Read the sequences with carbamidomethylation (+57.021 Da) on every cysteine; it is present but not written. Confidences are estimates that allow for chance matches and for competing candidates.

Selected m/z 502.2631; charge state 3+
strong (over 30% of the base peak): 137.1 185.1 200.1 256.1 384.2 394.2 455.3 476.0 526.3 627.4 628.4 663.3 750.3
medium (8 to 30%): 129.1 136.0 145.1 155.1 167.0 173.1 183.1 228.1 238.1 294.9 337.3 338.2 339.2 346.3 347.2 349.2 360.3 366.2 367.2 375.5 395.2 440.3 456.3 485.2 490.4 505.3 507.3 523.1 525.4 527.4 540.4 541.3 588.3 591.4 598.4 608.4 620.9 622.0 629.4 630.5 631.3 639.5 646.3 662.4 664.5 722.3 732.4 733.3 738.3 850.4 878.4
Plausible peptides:
  NLR[+10.0083]PGDSQTAAQAR[+10.0083] (prob. 99%)
PTMs: a heavy SILAC label on R3 and a heavy SILAC label on R14; Theoretical neutral mass: 1503.7657 Da; Precursor mass error: +1.2 ppm; Matched intensity: 54%; Backbone bonds with an ion: 10 of 13; Protein match: Immunity-related GTPase family Q protein (IRGQ, Q8WZA9); Organism: Homo sapiens; Residues the ladder does not order: N1-L2, P4-D6
Peak annotations:
m/z 185.1: y(1)
m/z 256.1: y(2)
m/z 384.2: y(3)
m/z 455.3: y(4)
m/z 526.3: y(5)
m/z 627.4: y(6)
m/z 639.5: y(12)++
m/z 228.1: b(2)
m/z 394.2: b(3)
m/z 663.3: b(6)
m/z 750.3: b(7)
m/z 878.4: b(8)
m/z 490.4: b(9)++
m/z 238.1: y(2)-H2O
m/z 646.3: b(6)-NH3
m/z 732.4: b(7)-H2O
m/z 200.1: a(2)
m/z 366.2: a(3) or y(3)-H2O
m/z 395.2: b(3) M+1
m/z 456.3: y(4) M+1
m/z 527.4: y(5) M+1
m/z 628.4: y(6) M+1
m/z 664.5: b(6) M+1

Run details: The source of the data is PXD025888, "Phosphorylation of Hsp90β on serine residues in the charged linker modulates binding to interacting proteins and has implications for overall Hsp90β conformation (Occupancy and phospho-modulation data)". Origin (species): Homo sapiens. Data acquired on Orbitrap Fusion. Fragments were measured at unit resolution, so match them within 0.5 m/z.